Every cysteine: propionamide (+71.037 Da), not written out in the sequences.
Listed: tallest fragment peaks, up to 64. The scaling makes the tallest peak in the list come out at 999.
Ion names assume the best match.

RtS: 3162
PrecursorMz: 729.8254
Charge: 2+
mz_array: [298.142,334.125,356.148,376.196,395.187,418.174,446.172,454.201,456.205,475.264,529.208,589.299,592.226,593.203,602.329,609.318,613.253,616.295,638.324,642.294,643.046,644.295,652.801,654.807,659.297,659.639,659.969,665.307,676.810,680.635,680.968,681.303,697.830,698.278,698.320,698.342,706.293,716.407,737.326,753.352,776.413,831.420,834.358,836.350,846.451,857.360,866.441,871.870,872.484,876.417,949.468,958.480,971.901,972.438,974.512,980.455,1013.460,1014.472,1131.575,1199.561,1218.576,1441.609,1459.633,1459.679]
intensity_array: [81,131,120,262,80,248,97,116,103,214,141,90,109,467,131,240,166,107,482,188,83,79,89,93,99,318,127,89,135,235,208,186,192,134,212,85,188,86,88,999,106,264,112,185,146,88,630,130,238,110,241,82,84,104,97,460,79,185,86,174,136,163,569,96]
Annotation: y3 at 376.20, y4 at 475.26, y5 at 638.32, y6 at 753.35, y7 at 866.44, y8 at 1013.46, y9 at 1199.56, b4 at 446.17, b5 at 593.20, b6 at 706.29, b5-CH4SO at 529.21, b6-CH4SO at 642.29, a4 at 418.17
Candidates, best first:
* SGDWM[Oxidation]IDYVSNR - 0.99
Mods: oxidation on M5; Calculated mass: 1457.6245 Da; Matched intensity: 35%; Backbone bonds with an ion: 7 of 11; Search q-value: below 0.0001; Measured neutral mass: 1457.636 Da

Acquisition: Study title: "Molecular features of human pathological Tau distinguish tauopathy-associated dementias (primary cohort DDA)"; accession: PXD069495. The sample under study is from Homo sapiens. Sample details: material: cerebral cortex; clinical group: Alzheimer disease; extract: sarkosyl-insoluble fraction. The digestion used trypsin. Spectra were acquired on timsTOF Pro.